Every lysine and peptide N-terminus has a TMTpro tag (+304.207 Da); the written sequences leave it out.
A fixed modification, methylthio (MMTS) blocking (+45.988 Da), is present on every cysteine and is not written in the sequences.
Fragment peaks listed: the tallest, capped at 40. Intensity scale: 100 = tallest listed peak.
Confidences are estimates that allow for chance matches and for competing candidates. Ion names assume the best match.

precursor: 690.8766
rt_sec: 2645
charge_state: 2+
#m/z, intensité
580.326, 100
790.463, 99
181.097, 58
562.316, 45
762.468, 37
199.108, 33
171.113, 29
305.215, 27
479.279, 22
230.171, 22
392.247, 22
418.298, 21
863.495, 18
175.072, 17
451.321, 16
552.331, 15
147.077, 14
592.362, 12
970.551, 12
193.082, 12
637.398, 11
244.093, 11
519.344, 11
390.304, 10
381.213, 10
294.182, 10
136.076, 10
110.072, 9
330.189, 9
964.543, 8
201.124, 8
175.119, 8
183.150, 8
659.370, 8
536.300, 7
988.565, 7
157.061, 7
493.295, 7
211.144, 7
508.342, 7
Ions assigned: int(TP-CO) at 171.113; y(2)-H2O+ at 175.072; int(TP-H2O) at 181.097; int(PL-CO) at 183.150; y(2)+ at 193.082; int(TP) at 199.108; int(IS) at 201.124; int(PL) at 211.144; whole tag at 305.215; b(1)+ at 392.247; b(2)+ at 479.279; a(3)+ at 552.331; b(3)-H2O+ at 562.316; b(3)+ at 580.326; b(4)-H2O+ at 659.370; a(5)+ at 762.468; b(5)+ at 790.463; b(7)-H2O+ at 970.551; b(7)+ at 988.565
Match: SSTPLPTISSS (0.99)
Elemental formula: C53[13C]7H102N12[15N]2O22 | Bonds covered: 6 of 10 | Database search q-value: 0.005 | From protein: Lamina-associated polypeptide 2, isoform alpha (TMPO, P42166) | Position in protein: 158-168 | Organism: Homo sapiens | Neutral mass: 1379.739 Da | Cleavage: one end was not made by the enzyme | Residues the ladder does not order: P4-L5, P6-T7, I8-S9

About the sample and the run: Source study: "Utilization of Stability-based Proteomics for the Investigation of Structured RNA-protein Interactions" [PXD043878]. The specimen is from Homo sapiens. Experimental condition: strain: LNCaP; material: nuclear lysate. The peptides come from proteins digested with trypsin. Instrument: Orbitrap Exploris 480 (fragmentation by HCD).